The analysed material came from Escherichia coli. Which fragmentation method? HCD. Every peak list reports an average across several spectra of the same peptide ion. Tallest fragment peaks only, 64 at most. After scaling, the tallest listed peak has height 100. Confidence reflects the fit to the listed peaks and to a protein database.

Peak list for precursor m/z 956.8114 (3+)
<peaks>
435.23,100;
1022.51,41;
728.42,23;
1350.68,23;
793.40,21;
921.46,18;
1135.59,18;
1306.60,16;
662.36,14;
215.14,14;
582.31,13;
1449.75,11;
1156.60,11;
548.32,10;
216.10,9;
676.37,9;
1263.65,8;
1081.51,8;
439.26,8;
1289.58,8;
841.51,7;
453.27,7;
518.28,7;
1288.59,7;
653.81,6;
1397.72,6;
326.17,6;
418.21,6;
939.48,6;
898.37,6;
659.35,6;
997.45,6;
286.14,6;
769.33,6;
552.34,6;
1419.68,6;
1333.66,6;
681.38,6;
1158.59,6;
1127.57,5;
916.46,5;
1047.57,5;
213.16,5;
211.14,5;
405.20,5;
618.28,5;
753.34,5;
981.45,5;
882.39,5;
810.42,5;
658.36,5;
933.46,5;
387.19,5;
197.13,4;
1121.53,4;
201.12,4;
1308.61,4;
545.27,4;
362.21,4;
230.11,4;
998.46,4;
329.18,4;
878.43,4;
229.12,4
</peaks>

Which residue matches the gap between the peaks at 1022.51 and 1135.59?
The separation is 113.08, consistent with leucine or isoleucine (L/I) at residue mass 113.08.

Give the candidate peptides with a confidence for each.
TLFSNLSDQDGGAIVSQLTQMNIPYR
ID confidence: very strong

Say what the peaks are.
197.13,b2-H2O
201.12,int(LS)
211.14,int(IP)
213.16,int(IV)
215.14,b2
216.10,int(SQ)
230.11,int(TQ)
329.18,int(SQL)
362.21,b3
418.21,y3-NH3
435.23,y3
545.27,b5-H2O
548.32,y4
658.36,b6-H2O
659.35,b6-NH3
662.36,y5
676.37,b6
793.40,y6
878.43,b8
921.46,y7
1022.51,y8
1135.59,y9
1263.65,y10
1288.59,b13-H2O
1289.58,b13-NH3
1306.60,b13
1333.66,y11-NH3
1350.68,y11
1419.68,b14
1449.75,y12